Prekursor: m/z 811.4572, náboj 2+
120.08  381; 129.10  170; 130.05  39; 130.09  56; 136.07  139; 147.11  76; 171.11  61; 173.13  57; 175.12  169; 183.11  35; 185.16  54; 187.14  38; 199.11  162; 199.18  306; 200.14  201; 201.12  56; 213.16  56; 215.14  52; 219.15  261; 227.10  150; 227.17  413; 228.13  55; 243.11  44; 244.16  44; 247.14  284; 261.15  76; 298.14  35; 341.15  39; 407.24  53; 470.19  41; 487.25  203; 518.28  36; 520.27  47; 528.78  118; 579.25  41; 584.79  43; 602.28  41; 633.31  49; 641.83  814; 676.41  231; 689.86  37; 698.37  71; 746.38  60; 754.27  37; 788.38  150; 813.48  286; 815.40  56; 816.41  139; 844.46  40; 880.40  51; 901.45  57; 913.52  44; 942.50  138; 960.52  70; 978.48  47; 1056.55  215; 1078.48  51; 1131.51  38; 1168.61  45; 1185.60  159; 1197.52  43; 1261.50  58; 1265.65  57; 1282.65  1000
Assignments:
- y11, 1282.65
- y11^2+, 641.83
- b2, 227.17
- immonium F, 120.08
- a2, 199.18
- y7, 813.48
- y6, 676.41
- y9, 1056.55
- y1, 175.12
- PE-CO internal, 199.11
- y10, 1185.60
- PE internal, 227.10
- y8, 942.50
- y9^2+, 528.78
- y12^2+, 698.37
- y7^2+, 407.24
- y11-NH3^2+, 633.31
- y9-NH3^2+, 520.27
- y10-NH3^2+, 584.79
- PENE internal, 470.19
- PEN internal, 341.15
- y12-NH3^2+, 689.86
Top candidate: LLLPENEHGAFLIR - confident
Formula: C75H120N20O20
Calculated mass: 1620.8988 Da
Explained intensity: 60%
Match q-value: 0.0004

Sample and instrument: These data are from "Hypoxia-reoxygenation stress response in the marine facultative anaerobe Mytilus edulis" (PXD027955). The biological source of the sample is Mytilus edulis. Conditions of this sample: material: digestive gland mitochondria; extract: phosphoprotein enrichment; treatment: normoxic control. Protease for the digest: trypsin. Data acquired on Q Exactive.